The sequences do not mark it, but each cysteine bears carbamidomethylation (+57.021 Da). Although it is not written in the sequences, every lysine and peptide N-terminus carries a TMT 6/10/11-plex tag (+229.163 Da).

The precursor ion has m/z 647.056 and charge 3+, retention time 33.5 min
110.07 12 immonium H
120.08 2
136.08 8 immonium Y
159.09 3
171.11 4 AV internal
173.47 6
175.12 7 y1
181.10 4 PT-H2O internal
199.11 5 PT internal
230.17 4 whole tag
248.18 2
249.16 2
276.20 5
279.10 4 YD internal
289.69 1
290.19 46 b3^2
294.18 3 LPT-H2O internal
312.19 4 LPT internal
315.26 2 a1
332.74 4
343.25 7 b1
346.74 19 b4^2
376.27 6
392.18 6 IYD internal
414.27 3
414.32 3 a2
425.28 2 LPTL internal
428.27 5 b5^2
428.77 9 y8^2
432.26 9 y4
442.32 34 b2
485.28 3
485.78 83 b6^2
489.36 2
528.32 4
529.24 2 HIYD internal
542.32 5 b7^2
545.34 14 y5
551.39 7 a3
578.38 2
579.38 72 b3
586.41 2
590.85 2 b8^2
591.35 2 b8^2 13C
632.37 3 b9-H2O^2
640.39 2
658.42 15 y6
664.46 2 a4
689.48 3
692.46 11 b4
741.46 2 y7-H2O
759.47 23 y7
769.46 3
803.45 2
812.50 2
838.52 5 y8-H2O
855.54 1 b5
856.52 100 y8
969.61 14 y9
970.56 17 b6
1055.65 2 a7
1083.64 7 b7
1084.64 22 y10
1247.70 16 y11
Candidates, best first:
1. LVHIYDLPTLLSAVR (prob. 99%)
Mods: only the fixed ones
Chemical formula: C88[13C]4H152N21[15N]O23
Explained intensity: 91%
Protein match: Uncharacterized protein (CTHT_0034550, G0S6D7)
Location: 163-177
Species: Chaetomium thermophilum
Measured neutral mass: 1938.146 Da

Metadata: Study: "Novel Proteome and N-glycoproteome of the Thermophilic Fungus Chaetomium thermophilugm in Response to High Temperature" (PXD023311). This sample is of Thermochaetoides thermophila origin. Conditions of this sample: strain: CGMCC 3.17990; material: mycelium; medium: CCM medium; time: 3 days growth; temperature: 30, 50 and 55 °C mixed in one TMT set; fraction: 18. The enzyme used for digestion was trypsin. The mass spectrometer used was Q Exactive Plus, with HCD as the fragmentation method.